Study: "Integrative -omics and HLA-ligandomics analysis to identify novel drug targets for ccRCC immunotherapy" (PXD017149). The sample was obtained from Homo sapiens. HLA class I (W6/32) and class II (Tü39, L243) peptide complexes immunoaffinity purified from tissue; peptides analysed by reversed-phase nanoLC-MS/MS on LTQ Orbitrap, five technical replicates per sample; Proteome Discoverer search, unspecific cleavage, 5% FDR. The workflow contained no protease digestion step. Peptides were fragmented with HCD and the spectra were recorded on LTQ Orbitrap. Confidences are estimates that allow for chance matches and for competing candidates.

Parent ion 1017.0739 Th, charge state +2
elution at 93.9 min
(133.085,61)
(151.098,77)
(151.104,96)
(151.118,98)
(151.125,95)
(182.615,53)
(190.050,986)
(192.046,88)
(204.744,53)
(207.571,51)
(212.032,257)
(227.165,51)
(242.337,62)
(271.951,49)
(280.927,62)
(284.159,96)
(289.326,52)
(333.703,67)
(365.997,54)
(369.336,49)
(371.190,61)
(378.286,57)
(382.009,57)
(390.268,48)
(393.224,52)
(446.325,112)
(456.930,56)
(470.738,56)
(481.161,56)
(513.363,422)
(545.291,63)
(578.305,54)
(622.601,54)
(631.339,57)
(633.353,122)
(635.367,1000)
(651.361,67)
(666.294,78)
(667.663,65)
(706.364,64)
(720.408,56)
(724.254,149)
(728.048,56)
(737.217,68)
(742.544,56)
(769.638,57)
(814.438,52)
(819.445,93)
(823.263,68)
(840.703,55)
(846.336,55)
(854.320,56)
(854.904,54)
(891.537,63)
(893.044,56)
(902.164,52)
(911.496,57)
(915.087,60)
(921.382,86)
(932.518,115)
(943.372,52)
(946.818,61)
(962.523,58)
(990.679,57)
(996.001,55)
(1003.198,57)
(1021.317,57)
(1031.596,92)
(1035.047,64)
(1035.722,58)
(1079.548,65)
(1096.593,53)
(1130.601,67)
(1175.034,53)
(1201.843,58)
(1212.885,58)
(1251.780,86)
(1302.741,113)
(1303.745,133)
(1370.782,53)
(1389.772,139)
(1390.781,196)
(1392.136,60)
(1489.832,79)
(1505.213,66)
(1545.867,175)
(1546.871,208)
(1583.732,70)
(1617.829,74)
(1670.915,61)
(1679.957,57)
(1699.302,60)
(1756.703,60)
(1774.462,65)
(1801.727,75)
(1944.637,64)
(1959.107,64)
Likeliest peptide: STLSVGVSGTLVLLQGARGFA (probable)
Modifications: none
Monoisotopic mass: 2032.1317 Da
Precursor mass error: +0.8 ppm
Intensity explained: 18%
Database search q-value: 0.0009
Organism: Homo sapiens
Observed mass: 2032.133 Da
Order not fixed by the main ion series: S1-V5, G9-L11, G16-A21
Explained peaks: 578.305 is y6; 706.364 is y7; 819.445 is y8; 932.518 is y9; 1031.596 is y10; 1302.741 is y13; 1389.772 is y14; 1545.867 is y16; 545.291 is b6; 814.438 is y17-NH3++; 284.159 is b3-H2O; 371.190 is b4-H2O; 1303.745 is y13 13C; 1390.781 is y14 13C; 1546.871 is y16 13C